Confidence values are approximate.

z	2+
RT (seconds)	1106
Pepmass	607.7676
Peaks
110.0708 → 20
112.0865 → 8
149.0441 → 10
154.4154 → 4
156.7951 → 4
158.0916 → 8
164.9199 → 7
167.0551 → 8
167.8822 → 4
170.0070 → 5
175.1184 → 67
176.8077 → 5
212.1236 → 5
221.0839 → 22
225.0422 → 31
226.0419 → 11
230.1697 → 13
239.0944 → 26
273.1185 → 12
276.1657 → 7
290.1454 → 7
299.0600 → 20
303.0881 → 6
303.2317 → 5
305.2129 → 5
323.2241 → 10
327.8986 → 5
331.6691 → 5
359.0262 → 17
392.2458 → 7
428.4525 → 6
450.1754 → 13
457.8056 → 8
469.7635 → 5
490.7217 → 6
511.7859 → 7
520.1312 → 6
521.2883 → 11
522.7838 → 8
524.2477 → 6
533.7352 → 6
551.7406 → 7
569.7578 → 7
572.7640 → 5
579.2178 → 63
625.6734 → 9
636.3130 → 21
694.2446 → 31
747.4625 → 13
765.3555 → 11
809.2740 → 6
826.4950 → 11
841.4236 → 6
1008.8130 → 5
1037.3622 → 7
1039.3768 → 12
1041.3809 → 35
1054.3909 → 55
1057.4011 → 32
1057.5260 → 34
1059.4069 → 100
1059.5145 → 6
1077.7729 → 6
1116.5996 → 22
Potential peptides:
#1 (tmtpro)-TDDEC(cam)DR | 0.99
Modified residues: a TMTpro tag on the N-terminus and carbamidomethylation on C5 | Error: +0.1 ppm | Bond coverage: 6 of 6 | Protein match: Trinucleotide repeat-containing gene 18 protein (Tnrc18, Q80WC3) | Taxon: Mus musculus | Measured neutral mass: 1213.521 Da
Fragment matches: 112.0865: immonium R-NH3; 158.0916: y1-NH3+; 175.1184: y1+; 273.1185: y2-NH3+; 290.1454: y2+; 305.2129: tag ion; 450.1754: y3+; 520.1312: int(DDEC(cam)); 521.2883: b2+; 579.2178: y4+; 636.3130: b3+; 694.2446: y5+; 765.3555: b4+; 809.2740: y6+

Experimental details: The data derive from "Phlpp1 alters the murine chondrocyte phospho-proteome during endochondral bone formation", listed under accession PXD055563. Species sampled: Mus musculus. Conditions of this sample: material: chondrocytes; extract: total protein (unenriched); fraction: 10. Proteins were proteolysed with trypsin. The instrument in this experiment was Orbitrap Fusion Lumos.